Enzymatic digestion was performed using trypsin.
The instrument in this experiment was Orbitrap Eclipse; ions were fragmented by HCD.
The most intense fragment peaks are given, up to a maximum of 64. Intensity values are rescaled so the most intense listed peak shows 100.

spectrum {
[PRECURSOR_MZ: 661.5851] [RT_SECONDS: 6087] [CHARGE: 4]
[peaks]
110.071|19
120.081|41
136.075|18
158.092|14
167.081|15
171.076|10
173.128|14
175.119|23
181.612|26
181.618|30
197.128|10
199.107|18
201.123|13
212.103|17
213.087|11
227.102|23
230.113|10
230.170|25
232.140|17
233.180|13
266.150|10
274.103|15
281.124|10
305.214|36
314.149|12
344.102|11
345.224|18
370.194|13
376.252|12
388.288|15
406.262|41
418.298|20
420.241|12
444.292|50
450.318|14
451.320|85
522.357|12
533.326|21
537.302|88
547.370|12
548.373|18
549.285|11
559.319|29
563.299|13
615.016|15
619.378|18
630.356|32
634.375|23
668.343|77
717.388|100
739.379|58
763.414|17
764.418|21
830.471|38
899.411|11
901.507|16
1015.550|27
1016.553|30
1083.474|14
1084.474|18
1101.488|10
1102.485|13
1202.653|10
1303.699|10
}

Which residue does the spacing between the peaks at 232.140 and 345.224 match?
The step is 113.084; leucine or isoleucine (L/I) has residue mass 113.084 and matches it.

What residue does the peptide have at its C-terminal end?
Arginine, written R.

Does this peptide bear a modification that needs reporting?
Yes (a TMTpro tag on the N-terminus and carbamidomethylation on C5).

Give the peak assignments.
  175.119 y1
  232.140 y2
  345.224 y3
  444.292 y4
  559.319 y5
  630.356 y6
  717.388 y7
  830.471 y8
  901.507 y9
  1015.550 y10
  406.262 b1
  537.302 b2
  668.343 b3
  739.379 b4
  899.411 b5
  158.092 y1-17
  763.414 y15-18^2
  173.128 SI-28 internal
  201.123 SI internal
  212.103 QT-18 internal
  230.113 QT internal
  274.103 SAD internal
  305.214 whole tag
  1016.553 y10 iso1

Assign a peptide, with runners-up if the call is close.
(tmtpro)-TMMAC(cam)GGSIQTSVNALSADVLGR
Confidence in the match: 0.99
Runners-up: none

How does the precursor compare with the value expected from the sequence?
Since the calculated m/z is 661.5860, the error works out to -1.4 ppm.

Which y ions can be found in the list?
y1, y2, y3, y4, y5, y6, y7, y8, y9 and y10.

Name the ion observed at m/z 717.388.
The peak at m/z 717.388 is y7: the last 7 residues (SADVLGR), charge 1+.

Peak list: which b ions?
b1, b2, b3, b4 and b5.